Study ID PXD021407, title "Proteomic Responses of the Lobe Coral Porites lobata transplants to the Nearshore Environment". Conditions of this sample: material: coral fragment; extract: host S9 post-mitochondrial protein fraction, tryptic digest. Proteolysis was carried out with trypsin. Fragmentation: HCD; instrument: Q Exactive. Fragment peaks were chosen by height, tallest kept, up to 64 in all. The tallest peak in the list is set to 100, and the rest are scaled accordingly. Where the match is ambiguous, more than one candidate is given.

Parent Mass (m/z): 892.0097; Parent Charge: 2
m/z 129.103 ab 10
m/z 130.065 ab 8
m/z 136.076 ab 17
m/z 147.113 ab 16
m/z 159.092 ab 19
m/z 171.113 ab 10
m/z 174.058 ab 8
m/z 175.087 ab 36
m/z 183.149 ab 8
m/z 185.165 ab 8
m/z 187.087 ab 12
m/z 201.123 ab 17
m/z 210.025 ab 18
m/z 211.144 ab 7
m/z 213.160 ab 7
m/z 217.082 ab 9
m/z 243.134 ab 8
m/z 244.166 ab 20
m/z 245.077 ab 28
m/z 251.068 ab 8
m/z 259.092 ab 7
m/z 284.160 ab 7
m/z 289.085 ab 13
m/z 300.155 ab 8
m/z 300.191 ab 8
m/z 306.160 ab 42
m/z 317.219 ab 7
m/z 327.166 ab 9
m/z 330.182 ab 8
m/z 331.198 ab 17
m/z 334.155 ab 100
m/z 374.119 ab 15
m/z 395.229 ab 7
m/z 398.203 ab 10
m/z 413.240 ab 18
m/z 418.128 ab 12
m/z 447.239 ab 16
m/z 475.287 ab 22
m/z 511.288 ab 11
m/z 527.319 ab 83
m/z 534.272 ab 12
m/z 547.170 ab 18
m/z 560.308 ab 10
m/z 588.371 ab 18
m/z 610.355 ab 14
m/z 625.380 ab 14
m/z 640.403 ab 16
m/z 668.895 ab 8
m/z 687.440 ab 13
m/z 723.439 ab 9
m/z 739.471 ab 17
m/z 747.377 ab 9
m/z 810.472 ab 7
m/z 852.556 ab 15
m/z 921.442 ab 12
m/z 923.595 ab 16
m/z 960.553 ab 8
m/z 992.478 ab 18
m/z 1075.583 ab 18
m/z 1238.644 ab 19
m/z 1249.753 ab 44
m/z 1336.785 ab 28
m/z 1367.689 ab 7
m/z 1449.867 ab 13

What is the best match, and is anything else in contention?
FWLSPTQAIVIPVSPK (99%)

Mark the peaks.
y1-H2O = 129.103, y1 = 147.113, Imm-W = 159.092, int IP-CO = 183.149, int IV-CO = 185.165, int LS = 201.123, int IP = 211.144, int IV = 213.160, y2 = 244.166, int PVS = 284.160, a2 = 306.160, int PTQ = 327.166, y3 = 331.198, b2 = 334.155, int PTQA = 398.203, y4-NH3 = 413.240, b3 = 447.239, int PTQAI = 511.288, y5 = 527.319, b4 = 534.272, int PTQAIV = 610.355, y12^2+ = 625.380, y6 = 640.403, y13^2+ = 668.895, y7 = 739.471, y8 = 852.556, y9 = 923.595, y12 = 1249.753, y13 = 1336.785, y14 = 1449.867

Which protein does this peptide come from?
threonine--tRNA ligase (PLOB_00036214, A0ABN8P617), residues 627 to 642.